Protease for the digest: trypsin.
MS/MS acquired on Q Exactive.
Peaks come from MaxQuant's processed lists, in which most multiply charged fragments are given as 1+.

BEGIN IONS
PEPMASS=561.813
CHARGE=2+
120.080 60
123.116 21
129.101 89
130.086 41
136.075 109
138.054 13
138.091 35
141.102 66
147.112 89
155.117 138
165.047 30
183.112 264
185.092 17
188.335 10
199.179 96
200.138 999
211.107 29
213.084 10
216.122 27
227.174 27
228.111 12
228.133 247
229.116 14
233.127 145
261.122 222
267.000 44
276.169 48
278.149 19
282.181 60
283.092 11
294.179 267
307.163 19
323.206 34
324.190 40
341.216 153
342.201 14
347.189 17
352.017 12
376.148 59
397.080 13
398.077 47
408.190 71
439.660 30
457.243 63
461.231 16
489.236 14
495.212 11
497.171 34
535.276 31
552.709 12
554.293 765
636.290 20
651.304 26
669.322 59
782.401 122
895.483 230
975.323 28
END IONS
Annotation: 120.080 (imm(F)); 129.101 (y(1)-H2O); 130.086 (y(1)-NH3); 136.075 (imm(Y)); 147.112 (y(1)); 185.092 (int(DP-CO)); 199.179 (int(LL-CO)); 200.138 (a(2)); 211.107 (b(2)-NH3); 213.084 (int(DP)); 227.174 (int(LL)); 228.133 (b(2)); 229.116 (int(LD)); 233.127 (int(PY-CO)); 261.122 (int(PY)); 276.169 (y(2)-H2O); 294.179 (y(2)); 323.206 (b(3)-H2O); 324.190 (b(3)-NH3); 341.216 (b(3)); 342.201 (int(LLD)); 376.148 (int(DPY)); 408.190 (int(PYF)); 457.243 (y(3)); 554.293 (y(4)); 651.304 (y(5)-H2O); 669.322 (y(5)); 782.401 (y(6)); 895.483 (y(7))
ID: NLLLDPYFK - secure, 99%
Calculated mass: 1121.6121 Da
Share of listed intensity explained: 80%